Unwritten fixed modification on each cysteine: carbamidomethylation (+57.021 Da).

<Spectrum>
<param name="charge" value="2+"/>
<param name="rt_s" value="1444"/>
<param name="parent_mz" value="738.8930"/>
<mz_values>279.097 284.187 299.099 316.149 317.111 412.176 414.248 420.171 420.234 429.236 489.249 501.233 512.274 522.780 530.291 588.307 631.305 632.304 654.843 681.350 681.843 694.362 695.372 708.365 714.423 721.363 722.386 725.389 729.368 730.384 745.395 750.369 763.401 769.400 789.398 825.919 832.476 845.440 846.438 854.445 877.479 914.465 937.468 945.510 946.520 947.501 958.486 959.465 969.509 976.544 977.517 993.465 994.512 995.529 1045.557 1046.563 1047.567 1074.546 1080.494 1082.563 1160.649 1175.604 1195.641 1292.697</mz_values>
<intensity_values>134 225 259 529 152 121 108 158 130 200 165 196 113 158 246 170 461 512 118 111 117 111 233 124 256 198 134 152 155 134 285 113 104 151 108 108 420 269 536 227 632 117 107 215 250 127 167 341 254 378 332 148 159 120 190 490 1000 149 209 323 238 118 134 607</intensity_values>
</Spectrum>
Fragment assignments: 530.291 (y5), 714.423 (y7), 877.479 (y8), 976.544 (y9), 1047.567 (y10), 1160.649 (y11), 317.111 (b3), 501.233 (b5), 947.501 (b9), 512.274 (y5-H2O), 299.099 (b3-H2O), 412.176 (b4-H2O), 730.384 (p-NH3++)
Best candidate: NDSLAVYAITQGPK [fairly confident]
Modifications: none
Chemical formula: C65H105N17O22
Calculated mass: 1475.7620 Da
Precursor mass error: +6.4 ppm
Explained intensity: 26%
Cleavages seen: 6 of 13
Measured neutral mass: 1475.771 Da
Probable second peptide in the scan: SDIITVTLPDGSQK, charge 2, m/z 737.39; its peaks: 316.149 (b3), 429.236 (b4), 631.305 (y6), 845.440 (y8), 1045.557 (y10)

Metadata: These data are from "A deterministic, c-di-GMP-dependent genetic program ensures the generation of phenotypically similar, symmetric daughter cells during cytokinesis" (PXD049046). Sample: Myxococcus xanthus. Sample details: material: cells; treatment: biotin 100 µM and cephalexin 35 µg/ml; time: 4 h; medium: 1% CTT liquid medium; extract: streptavidin enrichment of biotinylated proteins, on-bead tryptic digest. The protein sample was treated with trypsin for digestion. Spectra from Orbitrap Exploris 480, fragmentation method HCD.